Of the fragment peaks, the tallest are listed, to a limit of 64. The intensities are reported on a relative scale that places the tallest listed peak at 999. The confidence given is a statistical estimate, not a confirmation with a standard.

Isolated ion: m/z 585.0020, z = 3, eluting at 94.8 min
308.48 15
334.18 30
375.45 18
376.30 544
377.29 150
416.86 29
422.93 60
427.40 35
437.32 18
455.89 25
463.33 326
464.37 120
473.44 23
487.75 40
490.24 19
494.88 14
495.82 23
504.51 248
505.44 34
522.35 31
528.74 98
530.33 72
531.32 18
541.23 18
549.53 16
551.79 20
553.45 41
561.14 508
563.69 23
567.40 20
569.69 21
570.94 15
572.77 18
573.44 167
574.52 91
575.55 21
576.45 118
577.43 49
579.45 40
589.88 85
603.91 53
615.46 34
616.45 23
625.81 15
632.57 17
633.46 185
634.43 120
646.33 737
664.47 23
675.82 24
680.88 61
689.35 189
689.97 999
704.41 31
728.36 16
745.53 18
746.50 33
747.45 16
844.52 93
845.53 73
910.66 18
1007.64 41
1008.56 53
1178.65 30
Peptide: (tmt)-NTDQGVYLGLSK(tmt)
Match probability: 99%
Modifications: a TMT 6/10/11-plex tag on the N-terminus and a TMT 6/10/11-plex tag on K12
Theoretical neutral mass: 1751.9823 Da
Cleavages seen: 7 of 11
Protein: Syntaxin-5 (STX5, Q13190)
Residues: 11-22
Precursor neutral mass: 1751.984 Da
Order taken from the database: N1-G5
Fragment matches: 376.30 -> y1, 463.33 -> y2, 576.45 -> y3, 633.46 -> y4, 746.50 -> y5, 1008.56 -> y7, 844.52 -> b6, 422.93 -> b6²⁺, 1007.64 -> b7, 504.51 -> b7²⁺, 561.14 -> b8²⁺, 646.33 -> b10²⁺, 689.35 -> b11²⁺, 615.46 -> y4-H2O, 551.79 -> b8-H2O²⁺, 377.29 -> y1 M+1, 464.37 -> y2 M+1, 577.43 -> y3 M+1, 747.45 -> y5 M+1

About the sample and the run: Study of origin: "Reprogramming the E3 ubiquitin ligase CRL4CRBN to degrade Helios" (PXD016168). The biological material was derived from Homo sapiens. Experimental condition: run type: fraction series; strain: Jurkat; material: cells; health: T-cell acute lymphoblastic leukemia cell line; time: 4 hours; tmt channels: vehicle (DMSO) x3, ALV1 1 µM, ALV2 1 µM; fraction: 17. The proteins underwent trypsin digestion. Fragmentation was carried out by CID, with Orbitrap Fusion Lumos as the instrument. The fragment scans are low resolution (about ±0.5 m/z).